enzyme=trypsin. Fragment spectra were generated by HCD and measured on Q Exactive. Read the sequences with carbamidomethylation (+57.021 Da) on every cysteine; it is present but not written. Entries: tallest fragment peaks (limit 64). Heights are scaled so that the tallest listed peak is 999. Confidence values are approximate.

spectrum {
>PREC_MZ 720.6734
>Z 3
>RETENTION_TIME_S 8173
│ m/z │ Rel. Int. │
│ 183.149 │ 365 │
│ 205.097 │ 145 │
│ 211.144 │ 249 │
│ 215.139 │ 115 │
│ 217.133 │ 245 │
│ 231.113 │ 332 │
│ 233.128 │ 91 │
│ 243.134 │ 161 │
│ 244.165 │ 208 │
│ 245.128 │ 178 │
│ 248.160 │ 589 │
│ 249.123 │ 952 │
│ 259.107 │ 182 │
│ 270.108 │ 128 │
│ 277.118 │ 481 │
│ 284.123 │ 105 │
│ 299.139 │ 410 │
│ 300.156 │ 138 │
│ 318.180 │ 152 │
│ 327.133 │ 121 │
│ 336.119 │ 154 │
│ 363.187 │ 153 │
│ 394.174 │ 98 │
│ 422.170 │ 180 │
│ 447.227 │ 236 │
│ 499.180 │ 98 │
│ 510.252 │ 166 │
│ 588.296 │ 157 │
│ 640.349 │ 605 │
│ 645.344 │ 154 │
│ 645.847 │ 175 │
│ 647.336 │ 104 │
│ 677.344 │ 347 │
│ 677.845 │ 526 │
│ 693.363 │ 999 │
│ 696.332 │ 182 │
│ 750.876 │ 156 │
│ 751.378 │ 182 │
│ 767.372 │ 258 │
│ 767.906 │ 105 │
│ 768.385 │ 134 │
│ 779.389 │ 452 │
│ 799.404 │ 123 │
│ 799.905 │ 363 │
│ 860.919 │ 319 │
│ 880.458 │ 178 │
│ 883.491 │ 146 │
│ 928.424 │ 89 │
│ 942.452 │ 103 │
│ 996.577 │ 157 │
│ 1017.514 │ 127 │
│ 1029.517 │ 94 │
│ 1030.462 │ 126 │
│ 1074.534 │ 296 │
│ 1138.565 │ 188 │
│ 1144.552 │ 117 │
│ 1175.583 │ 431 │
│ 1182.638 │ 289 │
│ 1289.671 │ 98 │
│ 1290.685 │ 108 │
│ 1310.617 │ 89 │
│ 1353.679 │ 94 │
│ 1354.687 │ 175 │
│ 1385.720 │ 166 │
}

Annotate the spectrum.
248.160 -> y2 +TK; 363.187 -> y3 +D; 510.252 -> y4 +F; 696.332 -> y5 +W; 767.372 -> y6 +A; 880.458 -> y7 +L; 1017.514 -> y8 +H; 1074.534 -> y9 +G; 1175.583 -> y10 +T; 588.296 -> y10++; 1385.720 -> y12 +PI; 693.363 -> y12++; 750.876 -> y13++ +D; 779.389 -> y14++ +G; 860.919 -> y15++ +Y; 942.452 -> y16++ +Y; 277.118 -> b2 +EF; 259.107 -> b2-H2O; 422.170 -> b3-H2O; 249.123 -> a2; 183.149 -> PI-CO internal; 211.144 -> PI internal; 215.139 -> IT internal; 270.108 -> GDP internal; 299.139 -> YY-CO internal; 327.133 -> YY internal; 336.119 -> YGD internal; 499.180 -> YYGD internal; 751.378 -> y13++ 13C

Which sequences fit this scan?
EFYYGDPITGHLAWFDTK
Assignment confidence: very strong, 99%
Alternative assignments: -
Likely co-fragmented peptide: FGIEIPFPIIADHNM(ox)EVAK (3+, m/z 719.71): 205.097 -> b2; 318.180 -> b3; 447.227 -> b4; 1030.462 -> y9; 1353.679 -> y12